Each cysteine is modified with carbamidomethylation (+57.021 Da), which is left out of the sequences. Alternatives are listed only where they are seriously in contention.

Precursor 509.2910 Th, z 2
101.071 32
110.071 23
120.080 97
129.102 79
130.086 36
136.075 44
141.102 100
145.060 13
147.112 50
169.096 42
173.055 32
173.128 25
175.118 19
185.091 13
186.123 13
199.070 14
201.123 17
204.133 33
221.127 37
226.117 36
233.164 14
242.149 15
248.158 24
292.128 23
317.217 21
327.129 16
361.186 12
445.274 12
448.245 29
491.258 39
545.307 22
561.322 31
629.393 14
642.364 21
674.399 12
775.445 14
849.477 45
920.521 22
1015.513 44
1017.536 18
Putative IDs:
* PAGYALQLGK (almost certain)
Modified residues: none
Explained intensity: 50%
Bond coverage: 8 of 9
Observed mass: 1016.567 Da
Interpreted peaks: y1+ at 147.11 | y2+ at 204.13 | y3+ at 317.22 | y4+ at 445.27 | y6+ at 629.39 | y8+ at 849.48 | y9+ at 920.52 | b2+ at 169.10 | b3+ at 226.12 | y1-H2O+ at 129.10 | y1-NH3+ at 130.09 | y2-H2O+ at 186.12 | a2+ at 141.10 | internal-AGY at 292.13 | imm(Q) at 101.07 | imm(Y) at 136.08

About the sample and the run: Digestion of the proteins employed trypsin. Recorded on Q Exactive. These are deconvoluted peaks, so an ion of higher charge, the precursor included, can appear at its 1+ m/z.